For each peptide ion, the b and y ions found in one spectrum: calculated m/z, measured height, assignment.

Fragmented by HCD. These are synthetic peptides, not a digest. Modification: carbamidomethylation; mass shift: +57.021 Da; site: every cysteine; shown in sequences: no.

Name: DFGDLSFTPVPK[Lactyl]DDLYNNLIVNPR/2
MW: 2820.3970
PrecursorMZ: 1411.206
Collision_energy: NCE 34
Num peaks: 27
175.119 17 y1
263.103 20 b2
272.172 54 y2
320.124 43 b3
386.215 48 y3
435.151 36 b4
485.283 34 y4
548.235 12 b5
598.367 25 y5
635.267 11 b6
711.451 7 y6
782.336 5 b7
825.494 12 y7
871.957 22 y14++
883.383 10 b8
939.537 22 y8
980.436 2 b9
1020.542 2 y17++
1079.504 2 b10
1102.600 18 y9
1215.684 30 y10
1330.711 30 y11
1445.738 19 y12
1645.854 4 y13
1742.907 100 y14
1841.976 3 y15
1939.028 44 y16

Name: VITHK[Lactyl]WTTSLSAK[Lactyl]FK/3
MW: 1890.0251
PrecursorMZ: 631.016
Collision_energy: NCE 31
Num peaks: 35
147.113 22 y1
213.160 25 b2
294.181 21 y2
314.207 7 b3
326.195 1 b5++
326.687 1 y5++
383.229 2 y6++
419.235 16 b6++
426.745 1 y7++
451.266 5 b4
469.758 4 b7++
494.297 30 y3
520.282 2 b8++
565.334 27 y4
620.340 1 b10++
651.382 14 b5
652.366 100 y5
663.856 2 b11++
699.375 3 b12++
765.451 23 y6
789.420 3 y12++
799.433 5 b13++
837.462 16 b6
839.944 4 y13++
852.483 44 y7
872.967 1 b14++
896.486 4 y14++
938.509 10 b7
953.530 16 y8
1039.557 3 b8
1054.578 4 y9
1126.589 1 b9
1240.657 3 y10
1326.705 1 b11
1397.742 1 b12

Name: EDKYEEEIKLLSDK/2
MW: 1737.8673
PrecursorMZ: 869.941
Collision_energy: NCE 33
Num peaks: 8
147.113 53 y1
245.077 40 b2
262.140 46 y2
373.172 21 b3
462.256 83 y4
575.340 60 y5
945.562 100 y8
1203.647 23 y10

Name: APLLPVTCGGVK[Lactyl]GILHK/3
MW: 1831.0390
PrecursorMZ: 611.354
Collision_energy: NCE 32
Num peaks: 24
147.113 29 y1
169.097 62 b2
282.181 100 b3
284.172 38 y2
384.242 21 y6++
395.265 42 b4
397.256 24 y3
433.777 11 y7++
462.287 4 y8++
490.798 3 y9++
492.318 2 b5
510.340 4 y4
567.361 41 y5
591.386 6 b6
661.860 3 b13++
670.871 1 y12++
692.434 2 b7
719.398 2 y13++
767.477 22 y6
866.546 5 y7
923.567 12 y8
966.508 3 b10
980.589 24 y9
1140.619 1 y10

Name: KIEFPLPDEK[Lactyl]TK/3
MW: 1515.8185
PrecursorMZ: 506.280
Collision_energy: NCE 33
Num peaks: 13
147.113 10 y1
242.186 2 b2
248.160 6 y2
371.229 5 b3
395.203 41 y6++
448.277 14 y3
518.297 100 b4
577.319 20 y4
615.350 19 b5
692.346 29 y5
728.434 10 b6
789.399 96 y6
902.483 1 y7

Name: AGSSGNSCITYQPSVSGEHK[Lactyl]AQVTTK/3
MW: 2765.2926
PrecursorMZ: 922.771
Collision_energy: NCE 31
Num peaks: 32
129.066 8 b2
147.113 26 y1
216.098 8 b3
248.160 11 y2
303.130 6 b4
349.208 23 y3
360.151 6 b5
424.248 1 y7++
448.277 7 y4
474.194 6 b6
492.777 11 y8++
561.226 5 b7
576.335 9 y5
629.325 14 y11++
647.372 34 y6
678.859 4 y12++
722.376 6 y13++
770.902 100 y14++
834.931 1 y15++
847.488 3 y7
916.463 16 y16++
966.987 48 y17++
984.547 8 y8
1023.529 33 y18++
1113.590 1 y9
1170.611 14 y10
1232.592 2 y22++
1257.643 15 y11
1276.108 1 y23++
1356.712 2 y12
1443.744 5 y13
1540.797 47 y14

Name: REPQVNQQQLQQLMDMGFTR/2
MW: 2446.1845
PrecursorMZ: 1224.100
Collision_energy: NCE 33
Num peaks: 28
175.119 30 y1
276.167 4 y2
286.151 20 b2
480.257 9 y4
511.262 6 b4
610.331 8 b5
611.297 100 y5
724.374 9 b6
726.324 6 y6
739.379 3 b12++
852.432 6 b7
857.364 4 y7
970.448 6 y8
980.491 6 b8
1098.507 4 y9
1108.549 7 b9
1221.633 7 b10
1226.566 5 y10
1339.650 7 y11
1349.692 9 b11
1467.708 5 y12
1477.751 4 b12
1595.767 5 y13
1721.875 3 b14
1723.825 3 y14
1836.902 38 b15
1837.868 28 y15
1936.937 3 y16

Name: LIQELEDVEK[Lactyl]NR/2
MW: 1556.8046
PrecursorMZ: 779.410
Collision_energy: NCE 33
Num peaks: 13
175.119 100 y1
227.175 15 b2
289.162 10 y2
355.234 18 b3
484.277 20 b4
489.278 18 y3
618.321 33 y4
717.389 49 y5
832.416 55 y6
961.458 71 y7
1074.543 57 y8
1203.585 51 y9
1331.644 25 y10

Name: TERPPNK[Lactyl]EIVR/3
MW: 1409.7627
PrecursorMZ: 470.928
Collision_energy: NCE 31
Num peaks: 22
175.119 72 y1
194.103 3 b3++
194.139 4 y3++
231.098 17 b2
274.187 24 y2
348.177 3 b6++
358.719 8 y5++
387.199 21 b3
387.271 60 y3
448.235 17 b7++
464.267 16 y7++
484.251 16 b4
512.757 3 b8++
512.793 7 y8++
516.314 63 y4
590.844 78 y9++
655.365 100 y10++
695.347 21 b6
716.430 21 y5
830.473 12 y6
927.526 5 y7
1024.579 2 y8